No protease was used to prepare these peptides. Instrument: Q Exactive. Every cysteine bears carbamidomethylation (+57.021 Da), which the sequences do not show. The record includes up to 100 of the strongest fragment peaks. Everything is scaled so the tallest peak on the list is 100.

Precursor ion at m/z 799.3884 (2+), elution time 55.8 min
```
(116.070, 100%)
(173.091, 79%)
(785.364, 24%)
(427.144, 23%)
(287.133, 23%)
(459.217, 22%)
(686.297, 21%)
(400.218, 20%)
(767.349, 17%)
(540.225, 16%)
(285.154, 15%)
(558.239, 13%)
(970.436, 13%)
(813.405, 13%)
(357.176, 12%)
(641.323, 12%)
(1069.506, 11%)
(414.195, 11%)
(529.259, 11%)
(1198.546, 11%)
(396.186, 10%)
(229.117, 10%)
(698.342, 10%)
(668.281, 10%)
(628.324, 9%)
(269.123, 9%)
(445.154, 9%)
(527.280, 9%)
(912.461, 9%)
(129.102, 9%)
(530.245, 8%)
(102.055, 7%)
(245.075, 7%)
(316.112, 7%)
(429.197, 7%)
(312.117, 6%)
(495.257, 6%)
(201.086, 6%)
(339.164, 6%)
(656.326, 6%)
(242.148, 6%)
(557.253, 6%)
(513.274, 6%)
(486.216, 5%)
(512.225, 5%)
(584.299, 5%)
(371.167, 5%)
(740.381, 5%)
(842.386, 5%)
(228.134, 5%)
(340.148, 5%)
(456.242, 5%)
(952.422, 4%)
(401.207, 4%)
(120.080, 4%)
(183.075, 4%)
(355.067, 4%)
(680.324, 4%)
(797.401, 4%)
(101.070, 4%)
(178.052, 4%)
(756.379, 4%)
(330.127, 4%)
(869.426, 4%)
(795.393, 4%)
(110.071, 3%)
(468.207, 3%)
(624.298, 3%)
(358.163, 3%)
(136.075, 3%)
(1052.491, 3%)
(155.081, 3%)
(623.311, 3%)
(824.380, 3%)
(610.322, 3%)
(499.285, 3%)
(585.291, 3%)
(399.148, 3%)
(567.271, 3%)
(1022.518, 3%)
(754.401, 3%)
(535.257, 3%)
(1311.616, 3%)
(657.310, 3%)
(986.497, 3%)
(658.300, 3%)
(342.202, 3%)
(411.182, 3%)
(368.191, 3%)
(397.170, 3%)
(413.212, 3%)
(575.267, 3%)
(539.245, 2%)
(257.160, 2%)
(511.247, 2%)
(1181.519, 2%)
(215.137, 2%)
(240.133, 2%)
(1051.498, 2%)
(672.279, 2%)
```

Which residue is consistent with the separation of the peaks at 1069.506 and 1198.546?
The interval measures 129.040 and matches glutamate (E), residue mass 129.043.

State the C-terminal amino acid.
That is proline (P).

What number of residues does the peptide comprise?
A total of 16 residues.

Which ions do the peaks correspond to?
116.070 y1 +P | 173.091 y2 +G | 287.133 y4 +GG | 400.218 y5 +L | 529.259 y6 +E | 628.324 y7 +V | 756.379 y8 +Q | 813.405 y9 +G | 912.461 y10 +V | 201.086 b2 +EA | 330.127 b3 +E | 445.154 b4 +D | 558.239 b5 +L | 686.297 b6 +Q | 785.364 b7 +V | 842.386 b8 +G | 970.436 b9 +Q | 1069.506 b10 +V | 1198.546 b11 +E | 1311.616 b12 +L | 155.081 y2-H2O | 269.123 y4-H2O | 511.247 y6-H2O | 610.322 y7-H2O | 795.393 y9-H2O | 1022.518 y11-H2O | 183.075 b2-H2O | 312.117 b3-H2O | 427.144 b4-H2O | 540.225 b5-H2O | 668.281 b6-H2O | 767.349 b7-H2O | 824.380 b8-H2O | 952.422 b9-H2O | 1051.498 b10-H2O | 1052.491 b10-NH3 | 1181.519 b11-NH3 | 102.055 a1 | 530.245 a5 | 658.300 a6 | 228.134 int(QV) | 229.117 int(DL) | 242.148 int(LQ) | 245.075 int(ED) | 285.154 int(QVG) | 316.112 int(AED) | 342.202 int(VEL) | 357.176 int(DLQ) | 413.212 int(QVGQ) | 414.195 int(GQVE) | 429.197 int(AEDL) | 456.242 int(DLQV) | 486.216 int(EDLQ) | 101.070 imm(Q)

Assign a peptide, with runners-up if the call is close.
EAEDLQVGQVELGGGP
Estimated confidence: 99%

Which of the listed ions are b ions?
b2, b3, b4, b5, b6, b7, b8, b9, b10, b11 and b12.

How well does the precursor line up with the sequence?
Against the calculated m/z of 799.3888, the error is -0.6 ppm.

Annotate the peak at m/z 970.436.
mz=970.436; ion=b9; description=the first 9 residues (EAEDLQVGQ), charge 1+

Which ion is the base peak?
Peak m/z 116.070 -> y1: the last residue (P), charge 1+.